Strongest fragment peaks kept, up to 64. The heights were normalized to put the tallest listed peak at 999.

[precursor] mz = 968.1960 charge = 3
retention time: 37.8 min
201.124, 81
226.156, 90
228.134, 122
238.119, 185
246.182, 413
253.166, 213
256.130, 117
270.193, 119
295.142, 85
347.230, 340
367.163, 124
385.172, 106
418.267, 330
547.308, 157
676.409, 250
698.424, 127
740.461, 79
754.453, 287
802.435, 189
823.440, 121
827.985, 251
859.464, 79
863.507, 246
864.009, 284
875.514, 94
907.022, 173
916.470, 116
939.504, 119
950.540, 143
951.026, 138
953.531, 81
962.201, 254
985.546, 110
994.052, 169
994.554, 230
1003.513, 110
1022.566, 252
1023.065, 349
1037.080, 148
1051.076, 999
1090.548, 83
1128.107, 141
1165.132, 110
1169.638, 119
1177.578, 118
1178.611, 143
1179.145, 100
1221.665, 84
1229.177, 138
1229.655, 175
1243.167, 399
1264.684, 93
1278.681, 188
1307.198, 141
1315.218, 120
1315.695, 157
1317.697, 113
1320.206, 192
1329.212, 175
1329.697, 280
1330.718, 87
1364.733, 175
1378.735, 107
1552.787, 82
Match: IRSVIEALRLAEGVFASSSGGPGTEATVK - very high
Precursor error: +3.5 ppm; Explained intensity: 73%; Backbone bonds with an ion: 17 of 28; From protein: Putative Vitamin B12 transporter BtuB (NITMOv2_1830, A0A0K2GBC1); Species: Nitrospira moscoviensis; Residues whose order the peaks leave open: I1-R2, S3-E6, A7-E12, G13-V14, P22-G23
What each peak is: 201.124 (y4-NH3^2), 238.119 (internal-PGT-H2O), 246.182 (y2), 253.166 (b2-NH3), 256.130 (internal-PGT), 270.193 (b2), 347.230 (y3), 385.172 (internal-PGTE), 418.267 (y4), 547.308 (y5), 676.409 (b12^2), 698.424 (b6), 754.453 (b14^2), 802.435 (y8), 827.985 (b15^2), 859.464 (y9), 863.507 (b16^2), 864.009 (b16^2 M+1), 907.022 (b17^2), 916.470 (y10), 950.540 (b18^2), 962.201 (precursor-H2O^3), 985.546 (b19-NH3^2), 994.052 (b19^2), 994.554 (b19^2 M+1), 1003.513 (y11), 1022.566 (b20^2), 1023.065 (b20^2 M+1), 1051.076 (b21^2), 1090.548 (y12), 1128.107 (b23^2), 1169.638 (b24-H2O^2), 1177.578 (y13), 1243.167 (b25^2), 1264.684 (y26-H2O^2), 1278.681 (b26^2), 1320.206 (b27-H2O^2), 1329.212 (b27^2), 1378.735 (b28^2)

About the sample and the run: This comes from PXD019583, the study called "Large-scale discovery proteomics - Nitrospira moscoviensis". Derived from Nitrospira moscoviensis. Cleaved with trypsin. Tandem mass spectra were obtained on Q Exactive.